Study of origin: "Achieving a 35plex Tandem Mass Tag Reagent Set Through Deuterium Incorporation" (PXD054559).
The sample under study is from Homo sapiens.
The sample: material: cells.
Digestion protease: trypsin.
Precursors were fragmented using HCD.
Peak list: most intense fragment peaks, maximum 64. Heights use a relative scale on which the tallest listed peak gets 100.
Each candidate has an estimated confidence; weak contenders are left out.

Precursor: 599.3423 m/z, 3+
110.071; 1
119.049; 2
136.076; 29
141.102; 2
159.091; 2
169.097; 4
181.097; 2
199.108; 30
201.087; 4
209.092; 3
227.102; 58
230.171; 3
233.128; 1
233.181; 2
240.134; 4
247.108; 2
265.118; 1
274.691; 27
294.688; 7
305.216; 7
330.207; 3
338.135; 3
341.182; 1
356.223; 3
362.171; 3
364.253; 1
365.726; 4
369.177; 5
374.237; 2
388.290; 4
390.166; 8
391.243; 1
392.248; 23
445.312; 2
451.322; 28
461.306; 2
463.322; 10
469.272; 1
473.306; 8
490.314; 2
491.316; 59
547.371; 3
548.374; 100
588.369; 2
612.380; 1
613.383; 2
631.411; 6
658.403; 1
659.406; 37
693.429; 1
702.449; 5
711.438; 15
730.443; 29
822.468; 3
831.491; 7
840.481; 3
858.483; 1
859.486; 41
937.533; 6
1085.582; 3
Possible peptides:
#1 [TMTpro]-SVPAAEPEYPK[TMTpro]: confident
Calculated mass: 1795.0013 Da
Matched intensity: 91%
Bonds covered: 10 of 10
From protein: Adenylate kinase 2, mitochondrial (AK2, P54819)
Location: 4-14
Precursor neutral mass: 1795.005 Da
Cleavage: one end was not made by the enzyme
Ions assigned:
- 548.37: y2
- 491.32: b2
- 227.10: internal EP
- 859.49: b6
- 659.41: b4
- 199.11: internal EP-CO
- 136.08: imm Y
- 730.44: b5
- 451.32: y1
- 274.69: y2++
- 392.25: b1
- 711.44: y3
- 463.32: a2
- 473.31: b2-H2O
- 390.17: internal PEY
- 305.22: tag ion
- 831.49: a6
- 937.53: y5
- 631.41: a4
- 369.18: internal PAAE
- 702.45: a5
- 201.09: internal AE
- 169.10: internal PA
- 240.13: internal PAA
- 840.48: y4
- 1085.58: b8
- 356.22: y3++
- 209.09: internal EP-H2O
- 822.47: y4-H2O
- 588.37: b3
- 141.10: internal PA-CO
- 364.25: a1
- 469.27: y5++
- 693.43: y3-H2O